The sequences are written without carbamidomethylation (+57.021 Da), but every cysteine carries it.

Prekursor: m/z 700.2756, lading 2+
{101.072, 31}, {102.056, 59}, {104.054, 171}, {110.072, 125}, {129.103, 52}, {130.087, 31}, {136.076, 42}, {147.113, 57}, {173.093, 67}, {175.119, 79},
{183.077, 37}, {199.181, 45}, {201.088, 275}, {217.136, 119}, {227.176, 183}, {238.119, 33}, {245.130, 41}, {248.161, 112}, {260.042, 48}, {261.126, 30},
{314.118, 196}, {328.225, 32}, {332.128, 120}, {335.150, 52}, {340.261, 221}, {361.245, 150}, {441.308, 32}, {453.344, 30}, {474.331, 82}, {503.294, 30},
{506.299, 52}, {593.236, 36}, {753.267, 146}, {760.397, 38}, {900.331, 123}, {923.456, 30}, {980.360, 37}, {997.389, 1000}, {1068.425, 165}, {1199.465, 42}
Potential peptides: {"EAMAPFCEECR": "99%"}
Theoretical neutral mass: 1398.5366 Da
Bond coverage: 8 of 10
From protein: FHA domain protein (SRIMR7_26715, A0ABY3Z608)
Residues: 83-93
Order not shown by the fragments: E1-A2
Fragment ions:
175.119 y1
335.150 y2
593.236 y4
753.267 y5
900.331 y6
997.389 y7
1068.425 y8
1199.465 y9
201.088 b2
332.128 b3
980.360 y7-NH3
183.077 b2-H2O
314.118 b3-H2O
102.056 a1
173.093 a2
217.136 PF-CO internal
245.130 PF internal
104.054 M immonium

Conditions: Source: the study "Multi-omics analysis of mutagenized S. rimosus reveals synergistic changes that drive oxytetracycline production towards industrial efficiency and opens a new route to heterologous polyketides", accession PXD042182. Sample source (organism): Streptomyces rimosus subsp. rimosus. Sample conditions: material: cells. Digest: trypsin. Acquisition was done on Q Exactive HF. Fragment m/z values are singly charged equivalents where a charge could be assigned, and as recorded otherwise.